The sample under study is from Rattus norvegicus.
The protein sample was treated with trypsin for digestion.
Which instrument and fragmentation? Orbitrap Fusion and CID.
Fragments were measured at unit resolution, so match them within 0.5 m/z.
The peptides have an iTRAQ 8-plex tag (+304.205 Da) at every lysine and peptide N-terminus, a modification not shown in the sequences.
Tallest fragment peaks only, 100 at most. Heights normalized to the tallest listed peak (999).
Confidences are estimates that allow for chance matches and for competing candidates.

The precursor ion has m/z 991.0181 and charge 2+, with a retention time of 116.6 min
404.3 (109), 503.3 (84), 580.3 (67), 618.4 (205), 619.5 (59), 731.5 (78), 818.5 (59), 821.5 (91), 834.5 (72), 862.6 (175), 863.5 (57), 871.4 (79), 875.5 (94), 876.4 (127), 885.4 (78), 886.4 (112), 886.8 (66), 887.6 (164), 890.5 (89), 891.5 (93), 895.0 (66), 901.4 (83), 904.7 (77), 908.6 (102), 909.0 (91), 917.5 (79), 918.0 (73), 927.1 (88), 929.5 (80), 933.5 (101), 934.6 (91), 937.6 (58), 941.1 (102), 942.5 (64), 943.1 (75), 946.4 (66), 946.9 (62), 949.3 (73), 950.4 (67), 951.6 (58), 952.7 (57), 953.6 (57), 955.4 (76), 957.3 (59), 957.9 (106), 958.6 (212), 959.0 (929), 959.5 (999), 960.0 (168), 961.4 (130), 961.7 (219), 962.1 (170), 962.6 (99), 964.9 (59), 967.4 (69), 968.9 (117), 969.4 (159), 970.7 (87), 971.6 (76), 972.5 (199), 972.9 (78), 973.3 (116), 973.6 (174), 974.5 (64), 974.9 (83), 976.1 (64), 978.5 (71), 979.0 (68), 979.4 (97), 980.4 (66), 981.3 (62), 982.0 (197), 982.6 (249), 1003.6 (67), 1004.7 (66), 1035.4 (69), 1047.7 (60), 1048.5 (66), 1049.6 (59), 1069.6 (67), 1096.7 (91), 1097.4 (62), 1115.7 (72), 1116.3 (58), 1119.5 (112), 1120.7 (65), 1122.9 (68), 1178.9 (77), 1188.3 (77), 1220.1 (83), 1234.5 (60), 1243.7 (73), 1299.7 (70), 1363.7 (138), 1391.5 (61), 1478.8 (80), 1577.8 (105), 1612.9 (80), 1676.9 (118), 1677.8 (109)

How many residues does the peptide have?
12 residues in total.

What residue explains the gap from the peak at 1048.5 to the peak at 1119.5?
Gap 71.0: alanine (A), residue mass 71.0.

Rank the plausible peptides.
#1 VVDLMAYM[Oxidation]ASKE	firm, 99%

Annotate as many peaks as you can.
404.3 [b1], 503.3 [b2], 580.3 [y2], 618.4 [b3], 619.5 [b3 M+1], 731.5 [b4], 834.5 [a5], 862.6 [b5], 863.5 [b5 M+1], 885.4 [y5], 933.5 [b6], 982.0 [prec-H2O 2+], 1048.5 [y6], 1096.7 [b7], 1119.5 [y7], 1120.7 [y7 M+1], 1243.7 [b8], 1363.7 [y9], 1478.8 [y10], 1577.8 [y11]